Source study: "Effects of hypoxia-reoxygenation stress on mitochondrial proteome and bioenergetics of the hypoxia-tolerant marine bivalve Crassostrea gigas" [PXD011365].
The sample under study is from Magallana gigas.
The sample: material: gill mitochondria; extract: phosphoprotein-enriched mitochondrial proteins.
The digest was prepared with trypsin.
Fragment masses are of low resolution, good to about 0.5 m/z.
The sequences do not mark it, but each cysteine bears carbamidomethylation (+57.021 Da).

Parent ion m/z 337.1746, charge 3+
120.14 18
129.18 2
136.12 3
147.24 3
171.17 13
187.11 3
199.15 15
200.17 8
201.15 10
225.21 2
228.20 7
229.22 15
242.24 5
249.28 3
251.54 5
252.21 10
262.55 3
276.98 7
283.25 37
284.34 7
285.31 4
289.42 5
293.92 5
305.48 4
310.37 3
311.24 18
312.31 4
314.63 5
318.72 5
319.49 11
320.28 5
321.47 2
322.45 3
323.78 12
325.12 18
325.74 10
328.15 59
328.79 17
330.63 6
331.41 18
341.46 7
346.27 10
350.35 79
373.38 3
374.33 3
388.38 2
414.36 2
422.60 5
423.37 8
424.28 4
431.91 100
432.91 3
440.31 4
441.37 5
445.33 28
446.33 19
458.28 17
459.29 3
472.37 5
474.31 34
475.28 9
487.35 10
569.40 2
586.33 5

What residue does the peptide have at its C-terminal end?
The residue is lysine (K).

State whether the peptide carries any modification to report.
Negative.

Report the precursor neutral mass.
1008.502 Da, found by subtracting 1.00728 from the m/z and multiplying the difference by 3.

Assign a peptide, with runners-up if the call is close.
* FYLQSSHK - 99%

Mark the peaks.
147.24 [y1+], 458.28 [y4+], 586.33 [y5+], 350.35 [y6++], 431.91 [y7++], 283.25 [a2+], 311.24 [b2+ or b5-H2O++], 331.41 [parent-H2O+++], 120.14 [immonium F], 136.12 [immonium Y], 459.29 [y4+ 13C]

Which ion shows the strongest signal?
The peak at m/z 431.91 is assigned to y7++, which represents the last 7 residues (YLQSSHK), charge 2+.